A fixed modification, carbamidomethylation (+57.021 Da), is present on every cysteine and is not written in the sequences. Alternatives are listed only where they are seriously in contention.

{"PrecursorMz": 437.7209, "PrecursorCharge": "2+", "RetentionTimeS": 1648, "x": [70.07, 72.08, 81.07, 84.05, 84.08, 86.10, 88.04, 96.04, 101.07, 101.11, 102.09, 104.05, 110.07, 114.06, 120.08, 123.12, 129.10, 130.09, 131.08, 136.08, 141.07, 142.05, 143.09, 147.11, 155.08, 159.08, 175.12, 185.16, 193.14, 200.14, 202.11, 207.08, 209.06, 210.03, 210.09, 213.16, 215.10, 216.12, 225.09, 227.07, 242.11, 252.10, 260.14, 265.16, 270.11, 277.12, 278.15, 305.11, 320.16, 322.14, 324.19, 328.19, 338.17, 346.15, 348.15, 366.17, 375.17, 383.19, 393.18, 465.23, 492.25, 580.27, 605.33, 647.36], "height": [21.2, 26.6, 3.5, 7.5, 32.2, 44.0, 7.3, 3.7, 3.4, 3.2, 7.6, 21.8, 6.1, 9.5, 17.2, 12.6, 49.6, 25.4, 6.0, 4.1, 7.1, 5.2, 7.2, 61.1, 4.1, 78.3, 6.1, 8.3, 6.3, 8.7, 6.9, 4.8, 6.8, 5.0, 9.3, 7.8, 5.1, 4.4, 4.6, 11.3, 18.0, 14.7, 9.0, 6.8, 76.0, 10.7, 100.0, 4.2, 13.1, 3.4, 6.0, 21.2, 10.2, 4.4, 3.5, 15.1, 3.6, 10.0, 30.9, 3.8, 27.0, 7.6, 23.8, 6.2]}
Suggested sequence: (+26)-DQLVDMK
Estimated confidence: 85%
Runners-up: anything else (prob. 15%)
Modified residues: an acetaldehyde adduct on the N-terminus; Error: +0.7 ppm; Intensity explained: 67%; Bond coverage: 6 of 6; Stretches of unproven order: none
Assigned peaks:
- 278.15: y2
- 270.11: b2
- 147.11: y1
- 129.10: y1-H2O
- 86.10: imm L/I
- 84.08: imm K-NH3
- 393.18: y3
- 492.25: y4
- 72.08: imm V
- 130.09: y1-NH3
- 605.33: y5
- 104.05: imm M
- 328.19: internal LVD
- 242.11: a2
- 366.17: b3-NH3
- 252.10: b2-H2O
- 114.06: a1
- 260.14: y2-H2O
- 185.16: internal LV-CO
- 213.16: internal LV
- 580.27: b5-NH3
- 84.05: imm Q-NH3
- 88.04: imm D
- 142.05: b1
- 215.10: internal VD
- 465.23: b4-NH3
- 375.17: y3-H2O
- 101.07: imm Q
- 101.11: imm K

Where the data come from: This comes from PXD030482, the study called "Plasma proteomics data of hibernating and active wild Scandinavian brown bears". Species of origin: Ursus arctos arctos. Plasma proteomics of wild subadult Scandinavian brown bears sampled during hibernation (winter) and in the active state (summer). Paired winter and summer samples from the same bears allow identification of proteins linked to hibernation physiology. The sample: material: blood plasma (EDTA); extract: 50K MWCO filter permeate. The proteins had been digested by trypsin. The mass spectrometer used was Q Exactive HF, with HCD as the fragmentation method.